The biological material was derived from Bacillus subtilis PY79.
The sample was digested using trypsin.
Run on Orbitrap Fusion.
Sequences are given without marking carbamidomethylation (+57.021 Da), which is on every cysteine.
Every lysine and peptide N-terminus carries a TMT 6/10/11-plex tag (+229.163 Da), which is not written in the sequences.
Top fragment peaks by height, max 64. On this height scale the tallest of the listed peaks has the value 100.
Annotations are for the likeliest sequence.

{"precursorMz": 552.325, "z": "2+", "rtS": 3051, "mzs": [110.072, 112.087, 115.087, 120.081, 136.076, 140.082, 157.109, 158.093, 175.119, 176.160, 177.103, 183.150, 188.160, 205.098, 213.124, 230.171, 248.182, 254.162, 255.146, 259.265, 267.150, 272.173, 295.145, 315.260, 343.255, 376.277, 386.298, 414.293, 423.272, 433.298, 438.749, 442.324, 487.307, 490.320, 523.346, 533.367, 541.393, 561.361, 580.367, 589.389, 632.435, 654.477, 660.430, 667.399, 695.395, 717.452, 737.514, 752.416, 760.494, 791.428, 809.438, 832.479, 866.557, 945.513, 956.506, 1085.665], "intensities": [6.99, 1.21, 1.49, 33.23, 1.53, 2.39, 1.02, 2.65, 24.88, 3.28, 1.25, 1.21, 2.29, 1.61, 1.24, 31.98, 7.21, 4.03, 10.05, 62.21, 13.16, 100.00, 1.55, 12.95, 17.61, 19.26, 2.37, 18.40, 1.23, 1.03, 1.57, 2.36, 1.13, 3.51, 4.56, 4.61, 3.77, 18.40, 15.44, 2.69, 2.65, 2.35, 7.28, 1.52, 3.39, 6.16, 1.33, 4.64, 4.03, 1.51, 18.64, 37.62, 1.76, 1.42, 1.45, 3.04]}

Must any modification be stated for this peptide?
No, nothing to report.

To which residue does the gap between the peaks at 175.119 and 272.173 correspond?
The residue matching the gap of 97.054 is proline (P), residue mass 97.053.

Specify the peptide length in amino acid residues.
It has 8 residues.

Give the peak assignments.
- 112.087: imm R-NH3
- 120.081: imm F
- 157.109: y1-H2O
- 158.093: y1-NH3
- 175.119: y1
- 230.171: intact tag
- 254.162: y2-H2O
- 255.146: y2-NH3
- 272.173: y2
- 315.260: a1
- 343.255: b1
- 386.298: a2
- 414.293: b2
- 533.367: a3
- 561.361: b3
- 632.435: a4
- 660.430: b4
- 717.452: b5
- 832.479: b6

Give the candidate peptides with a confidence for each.
IAFVGDPR
Match confidence: high, 99%

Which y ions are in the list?
y1 and y2.

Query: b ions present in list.
b1, b2, b3, b4, b5 and b6.

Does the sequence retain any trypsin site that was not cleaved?
Missed sites: 0.